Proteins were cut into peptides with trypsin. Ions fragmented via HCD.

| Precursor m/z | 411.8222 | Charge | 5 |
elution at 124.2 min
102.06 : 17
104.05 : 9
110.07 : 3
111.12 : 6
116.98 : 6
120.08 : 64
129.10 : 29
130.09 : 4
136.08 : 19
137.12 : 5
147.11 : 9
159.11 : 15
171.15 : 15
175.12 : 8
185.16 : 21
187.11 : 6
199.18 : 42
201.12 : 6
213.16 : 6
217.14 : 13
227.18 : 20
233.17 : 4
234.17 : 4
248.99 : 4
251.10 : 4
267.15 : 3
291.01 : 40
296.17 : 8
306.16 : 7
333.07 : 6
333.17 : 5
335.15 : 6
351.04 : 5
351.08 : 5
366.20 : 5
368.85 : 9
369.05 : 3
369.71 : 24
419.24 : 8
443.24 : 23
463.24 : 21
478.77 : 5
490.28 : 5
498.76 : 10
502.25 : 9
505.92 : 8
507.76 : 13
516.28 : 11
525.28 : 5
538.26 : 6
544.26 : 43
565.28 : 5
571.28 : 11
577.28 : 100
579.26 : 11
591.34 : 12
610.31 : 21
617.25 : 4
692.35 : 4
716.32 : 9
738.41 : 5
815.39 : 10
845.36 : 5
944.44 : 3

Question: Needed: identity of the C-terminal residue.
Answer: The residue is arginine (R).

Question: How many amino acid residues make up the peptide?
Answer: It contains 16 residues.

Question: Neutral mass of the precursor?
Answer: From (m/z − 1.00728) × 5 we get 2054.075 Da.

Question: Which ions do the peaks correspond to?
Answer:
m/z 175.12: y1 +R
m/z 335.15: y2 +C[Carbamidomethyl]
m/z 463.24: y3 +K
m/z 591.34: y4 +K
m/z 296.17: y4²⁺
m/z 738.41: y5 +F
m/z 369.71: y5²⁺
m/z 443.24: y6²⁺ +F
m/z 507.76: y7²⁺ +E
m/z 565.28: y8²⁺ +D
m/z 505.92: y11³⁺ +RET
m/z 544.26: y12³⁺ +D
m/z 577.28: y13³⁺ +V
m/z 610.31: y14³⁺ +V
m/z 227.18: b2 +LL
m/z 498.76: y7-H2O²⁺
m/z 199.18: a2
m/z 185.16: int LV-CO
m/z 213.16: int LV
m/z 102.06: immonium E
m/z 120.08: immonium F

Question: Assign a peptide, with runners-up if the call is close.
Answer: LLVVDRETDEFFKKC[Carbamidomethyl]R
Est. probability: 99%
Lower-ranked matches: none close

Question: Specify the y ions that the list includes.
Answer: y1, y2, y3, y4, y5, y6, y7, y8, y11, y12, y13 and y14.

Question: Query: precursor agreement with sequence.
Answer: With a calculated m/z of 411.8197, the error comes to +6.2 ppm.

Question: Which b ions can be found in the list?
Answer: b2.

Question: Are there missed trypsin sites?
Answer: Yes, 3; the enzyme did not cut after R6, K13 and K14.